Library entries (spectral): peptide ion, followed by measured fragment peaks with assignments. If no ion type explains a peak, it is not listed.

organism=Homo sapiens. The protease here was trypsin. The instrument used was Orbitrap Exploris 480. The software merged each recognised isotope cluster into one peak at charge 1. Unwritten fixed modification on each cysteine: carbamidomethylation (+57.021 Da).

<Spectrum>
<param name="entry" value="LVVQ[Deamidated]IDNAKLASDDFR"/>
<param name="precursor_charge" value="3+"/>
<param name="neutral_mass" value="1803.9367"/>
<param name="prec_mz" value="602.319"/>
<mzs>120.081 158.092 171.149 175.119 185.165 199.144 200.139 201.123 213.160 229.118 230.077 301.115 312.228 322.187 328.187 342.203 343.162 414.198 437.214 552.240 639.274 710.310 823.394 951.490 1022.526 1119.542 1136.568 1234.572 1251.598 1347.656 1364.681 1475.709 1493.724 1574.772 1592.792 1691.861</mzs>
<intensities>704 291 647 1089 10000 448 359 1831 4419 2805 656 355 381 7969 334 214 478 306 1003 406 1903 4163 5947 3713 1942 400 2200 823 3582 223 3811 1509 3259 889 6646 813</intensities>
<annotation>"F immonium" "y1-NH3" "internal VV-CO" "y1" "a2" "internal VV" "internal AK" "internal VQ[Deamidated]-CO" "b2" "internal VQ[Deamidated]" "internal DN" "internal DNA" "b3" "y2" "internal VVQ[Deamidated]" "internal VQ[Deamidated]I" "internal IDN" "internal IDNA" "y3" "y4" "y5" "y6" "y7" "y8" "y9" "y10-NH3" "y10" "y11-NH3" "y11" "y12-NH3" "y12" "y13-H2O" "y13" "y14-H2O" "y14" "y15"</annotation>
</Spectrum>
Confidence in the match: 98%

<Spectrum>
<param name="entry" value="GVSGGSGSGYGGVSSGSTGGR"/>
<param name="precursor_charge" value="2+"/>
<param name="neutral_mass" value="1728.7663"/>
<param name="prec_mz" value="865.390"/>
<mzs>129.102 136.075 145.061 157.097 184.072 202.082 232.141 244.130 259.104 283.140 289.115 289.162 330.177 358.173 390.209 427.194 477.242 484.215 534.264 571.247 621.294 708.327 791.333 807.396 847.384 848.351 856.389 904.415 921.438 1084.502 1141.523 1228.557 1267.574 1285.576 1372.609 1429.631 1486.657 1555.672 1573.684</mzs>
<intensities>1752 576 441 1071 299 513 315 267 491 279 363 950 433 428 611 501 587 284 1567 312 2163 6460 523 844 396 294 292 312 10000 3296 5459 2822 282 4011 1614 1049 927 623 1906</intensities>
<annotation>"a2" "Y immonium" "internal SG" "b2" "internal SGG-H2O" "internal SGG" "y2" "b3" "internal GGSG" "b4-H2O" "internal SGGS" "y3" "a5" "b5" "y4" "b6-H2O" "y5" "b7-H2O" "y6" "b8-H2O" "y7" "y8" "b10-H2O" "y9" "y10-NH3" "b11-H2O" "precursor-H2O++" "y11-NH3" "y11" "y12" "y13" "y14" "y15-H2O" "y15" "y16" "y17" "y18" "b20" "y19"</annotation>
</Spectrum>
Confidence in the match: 99%